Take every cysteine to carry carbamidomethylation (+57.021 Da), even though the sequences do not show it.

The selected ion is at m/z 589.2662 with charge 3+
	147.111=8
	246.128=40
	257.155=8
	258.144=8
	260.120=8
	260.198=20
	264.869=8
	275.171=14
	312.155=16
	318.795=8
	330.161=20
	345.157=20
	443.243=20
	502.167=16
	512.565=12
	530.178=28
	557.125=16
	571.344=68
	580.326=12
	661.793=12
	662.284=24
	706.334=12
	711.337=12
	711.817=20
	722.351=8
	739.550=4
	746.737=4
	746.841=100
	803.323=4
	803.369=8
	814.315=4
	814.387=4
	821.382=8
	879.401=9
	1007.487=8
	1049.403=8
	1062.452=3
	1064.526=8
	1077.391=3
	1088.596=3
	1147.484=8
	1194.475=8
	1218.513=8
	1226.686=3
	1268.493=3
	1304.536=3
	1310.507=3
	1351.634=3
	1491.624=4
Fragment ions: 147.111 y1, 275.171 y2, 706.334 y7, 661.793 y12^2+, 711.337 y13^2+, 746.841 y14^2+, 803.369 y15^2+, 345.157 b3, 1147.484 b10, 1491.624 b14, 258.144 y2-NH3, 1304.536 y12-H2O, 246.128 a2
Shortlist:
1) CLAVEEDKDSTAGDQK - 99%
Mods: only the fixed ones
Monoisotopic mass: 1764.7836 Da
Explained intensity: 38%
Cleavages seen: 8 of 15
Protein: Myosin heavy chain kinase (CEY00_Acc04673, A0A2R6RMX9)
Protein positions: 377-392
Organism: Actinidia chinensis
Residues whose order the peaks leave open: E5-D9, T11-D14

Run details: The specimen is from Actinidia chinensis. Sample details: material: extracellular vesicles from pollen; treatment: germinated pollen; medium: germination medium (10% sucrose, boric acid, calcium nitrate). Digestion of the proteins employed trypsin. Source instrument: TripleTOF 6600.